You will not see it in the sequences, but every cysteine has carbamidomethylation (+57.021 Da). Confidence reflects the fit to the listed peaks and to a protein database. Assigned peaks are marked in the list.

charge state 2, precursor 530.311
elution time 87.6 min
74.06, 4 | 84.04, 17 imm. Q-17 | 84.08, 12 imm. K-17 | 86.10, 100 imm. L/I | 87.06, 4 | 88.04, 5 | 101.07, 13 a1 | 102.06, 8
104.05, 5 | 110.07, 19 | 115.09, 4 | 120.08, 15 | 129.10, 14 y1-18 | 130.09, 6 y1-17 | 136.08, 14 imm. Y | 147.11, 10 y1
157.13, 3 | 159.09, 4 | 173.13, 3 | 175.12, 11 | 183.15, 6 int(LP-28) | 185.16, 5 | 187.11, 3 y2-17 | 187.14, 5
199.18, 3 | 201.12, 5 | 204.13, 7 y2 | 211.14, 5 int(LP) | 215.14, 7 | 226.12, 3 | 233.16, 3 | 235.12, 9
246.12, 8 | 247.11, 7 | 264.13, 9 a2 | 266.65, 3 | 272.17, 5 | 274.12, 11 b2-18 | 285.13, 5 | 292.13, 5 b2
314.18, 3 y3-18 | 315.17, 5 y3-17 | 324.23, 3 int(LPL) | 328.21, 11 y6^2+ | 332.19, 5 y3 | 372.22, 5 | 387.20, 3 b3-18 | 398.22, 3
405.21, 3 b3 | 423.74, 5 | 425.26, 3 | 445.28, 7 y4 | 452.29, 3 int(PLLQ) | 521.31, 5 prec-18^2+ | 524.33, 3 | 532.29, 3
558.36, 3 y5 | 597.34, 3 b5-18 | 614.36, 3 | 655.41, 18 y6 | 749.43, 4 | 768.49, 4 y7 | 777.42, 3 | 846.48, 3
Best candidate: QYLPLLQGK
Certainty: very high
Alternative assignments: -
PTMs: none
Calculated monoisotopic mass: 1058.6124 Da
Intensity explained: 62%
Bonds covered: 7 of 8
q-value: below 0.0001
Source protein: ornithine carbamoyltransferase (OTC, A0A671VL63)
Protein positions: 74-82
Species: Sparus aurata
Stretches of unproven order: Q1-Y2

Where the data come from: The biological material was derived from Sparus aurata. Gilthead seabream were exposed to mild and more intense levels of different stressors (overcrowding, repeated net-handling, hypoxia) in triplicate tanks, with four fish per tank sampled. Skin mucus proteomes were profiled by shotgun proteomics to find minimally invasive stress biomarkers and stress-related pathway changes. Conditions of this sample: material: skin mucus; treatment: hypoxia. The proteins were cleaved with trypsin. What were the spectra measured on? Q Exactive.